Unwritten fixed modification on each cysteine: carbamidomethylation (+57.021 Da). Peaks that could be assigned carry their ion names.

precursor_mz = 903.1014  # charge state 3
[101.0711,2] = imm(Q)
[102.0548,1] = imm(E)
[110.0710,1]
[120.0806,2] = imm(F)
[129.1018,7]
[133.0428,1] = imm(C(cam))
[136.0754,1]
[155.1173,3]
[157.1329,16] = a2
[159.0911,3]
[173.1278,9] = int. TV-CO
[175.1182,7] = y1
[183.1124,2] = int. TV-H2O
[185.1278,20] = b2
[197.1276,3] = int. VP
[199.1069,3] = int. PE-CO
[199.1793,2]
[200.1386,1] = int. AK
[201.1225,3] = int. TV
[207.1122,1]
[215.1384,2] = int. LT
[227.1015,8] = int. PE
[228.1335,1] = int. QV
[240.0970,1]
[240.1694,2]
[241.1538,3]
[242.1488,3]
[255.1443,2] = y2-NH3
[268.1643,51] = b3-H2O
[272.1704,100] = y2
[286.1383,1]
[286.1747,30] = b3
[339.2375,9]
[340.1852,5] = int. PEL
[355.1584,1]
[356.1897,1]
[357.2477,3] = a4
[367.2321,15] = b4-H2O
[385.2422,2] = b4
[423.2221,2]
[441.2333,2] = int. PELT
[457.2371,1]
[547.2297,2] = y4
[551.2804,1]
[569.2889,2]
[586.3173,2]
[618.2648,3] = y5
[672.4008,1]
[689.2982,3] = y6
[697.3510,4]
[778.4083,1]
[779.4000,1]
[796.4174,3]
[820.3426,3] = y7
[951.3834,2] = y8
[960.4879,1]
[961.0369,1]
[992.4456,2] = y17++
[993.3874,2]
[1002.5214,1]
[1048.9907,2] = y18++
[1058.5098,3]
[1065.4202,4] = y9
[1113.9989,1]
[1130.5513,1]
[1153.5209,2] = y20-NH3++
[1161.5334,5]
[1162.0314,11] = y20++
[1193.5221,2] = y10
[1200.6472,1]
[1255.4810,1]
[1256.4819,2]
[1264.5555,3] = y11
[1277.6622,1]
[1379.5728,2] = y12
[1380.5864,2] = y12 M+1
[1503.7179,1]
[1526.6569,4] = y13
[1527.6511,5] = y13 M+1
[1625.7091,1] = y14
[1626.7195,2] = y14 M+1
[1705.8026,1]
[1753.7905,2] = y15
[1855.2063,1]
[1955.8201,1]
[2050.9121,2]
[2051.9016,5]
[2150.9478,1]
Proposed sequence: ALTVPELTQ[Deamidated]QVFDAKNMMAACDPR (prob. 40%); else ALTVPELTQQVFDAKNMMAACDPR at M+1 (prob. 40%); else ALTVPELTQQ[Deamidated]VFDAKNMMAACDPR (prob. 15%)
Protein match: Tubulin beta chain (TUBB, P07437)
Residues: 283-306
Species: Homo sapiens
Observed mass: 2706.282 Da

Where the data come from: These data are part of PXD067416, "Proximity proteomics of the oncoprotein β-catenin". Sampled organism(s): Homo sapiens. The sample: strain: HEK293T; material: cells, streptavidin pull-down of biotinylated proteins; treatment: biotin; dose: 500 µM biotin; time: 3 h biotin labelling; medium: DMEM with 10% fetal bovine serum. Protease: trypsin. Instrument used: LTQ Orbitrap Velos. Fragmentation used: HCD.